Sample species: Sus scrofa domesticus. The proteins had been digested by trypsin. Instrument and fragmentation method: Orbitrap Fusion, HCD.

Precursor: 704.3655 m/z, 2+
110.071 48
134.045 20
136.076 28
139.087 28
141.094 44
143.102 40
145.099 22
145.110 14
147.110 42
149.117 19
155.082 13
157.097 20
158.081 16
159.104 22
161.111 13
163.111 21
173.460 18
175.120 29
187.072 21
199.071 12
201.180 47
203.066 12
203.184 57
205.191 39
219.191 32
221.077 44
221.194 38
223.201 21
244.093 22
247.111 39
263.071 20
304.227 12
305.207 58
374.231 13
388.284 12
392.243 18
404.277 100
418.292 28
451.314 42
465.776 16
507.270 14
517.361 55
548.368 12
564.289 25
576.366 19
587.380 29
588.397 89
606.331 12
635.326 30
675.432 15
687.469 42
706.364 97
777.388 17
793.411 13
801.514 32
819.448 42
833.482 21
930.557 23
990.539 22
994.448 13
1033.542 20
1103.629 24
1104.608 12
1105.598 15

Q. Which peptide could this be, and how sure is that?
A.
* (+304.21)-VLAVNEAGESD	secure, 99%

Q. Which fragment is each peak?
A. y1 at 134.045; y2 at 221.077; b1 at 404.277; b2 at 517.361; b3 at 588.397; b4 at 687.469; b5 at 801.514; b6 at 930.557; y2-H2O at 203.066

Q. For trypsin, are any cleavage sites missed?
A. No missed sites.